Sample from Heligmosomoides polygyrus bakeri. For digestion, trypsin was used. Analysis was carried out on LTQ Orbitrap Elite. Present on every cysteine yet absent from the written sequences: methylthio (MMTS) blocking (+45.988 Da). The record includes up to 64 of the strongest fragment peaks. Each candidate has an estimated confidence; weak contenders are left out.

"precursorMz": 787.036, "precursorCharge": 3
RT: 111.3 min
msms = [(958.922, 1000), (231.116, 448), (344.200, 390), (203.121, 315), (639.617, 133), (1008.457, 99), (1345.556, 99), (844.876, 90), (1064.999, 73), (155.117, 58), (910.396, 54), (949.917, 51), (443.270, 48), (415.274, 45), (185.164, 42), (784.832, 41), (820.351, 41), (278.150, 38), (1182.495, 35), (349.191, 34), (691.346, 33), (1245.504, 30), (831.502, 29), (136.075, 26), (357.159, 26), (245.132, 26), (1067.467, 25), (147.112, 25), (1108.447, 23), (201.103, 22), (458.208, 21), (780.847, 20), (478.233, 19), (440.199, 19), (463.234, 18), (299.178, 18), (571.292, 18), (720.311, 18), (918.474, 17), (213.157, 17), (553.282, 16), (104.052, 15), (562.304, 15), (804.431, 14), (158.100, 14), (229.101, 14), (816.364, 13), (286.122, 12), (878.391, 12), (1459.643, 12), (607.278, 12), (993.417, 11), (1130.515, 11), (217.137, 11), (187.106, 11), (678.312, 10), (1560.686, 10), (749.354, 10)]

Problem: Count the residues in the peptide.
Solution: It has 22 residues.

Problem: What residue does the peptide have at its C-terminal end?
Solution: It is lysine (K).

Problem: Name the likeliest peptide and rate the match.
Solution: VMLVPMGATITHDDEAAEEAMK, probability 0.99

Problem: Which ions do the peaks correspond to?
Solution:
104.052 immonium M
147.112 y(1)+
203.121 a(2)+
217.137 int ML-CO
229.101 int PM
231.116 b(2)+
245.132 int ML
286.122 int PMG
344.200 b(3)+
349.191 y(3)+
357.159 int PMGA
415.274 a(4)+
443.270 b(4)+
458.208 int PMGAT
478.233 y(4)+
571.292 int PMGATI
607.278 y(5)+
678.312 y(6)+
749.354 y(7)+
780.847 y(14)++
816.364 y(15)++
844.876 y(16)++
878.391 y(8)+
910.396 y(17)++
949.917 y(18)-H2O++
958.922 y(18)++
993.417 y(9)+
1008.457 y(19)++
1064.999 y(20)++
1108.447 y(10)+
1130.515 y(21)++
1245.504 y(11)+
1459.643 y(13)+
1560.686 y(14)+

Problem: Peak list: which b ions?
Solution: b2, b3 and b4.

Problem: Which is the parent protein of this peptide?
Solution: Venom allergen/ancylostoma secreted protein-like 7 isoform 1 (G4XWX4), residues 109 to 130.

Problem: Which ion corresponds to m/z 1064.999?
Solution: You are looking at y(20)++ at m/z 1064.999, which corresponds to the last 20 residues (LVPMGATITHDDEAAEEAMK), charge 2+.

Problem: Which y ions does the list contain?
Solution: y1, y3, y4, y5, y6, y7, y8, y9, y10, y11, y13, y14, y15, y16, y17, y18, y19, y20 and y21.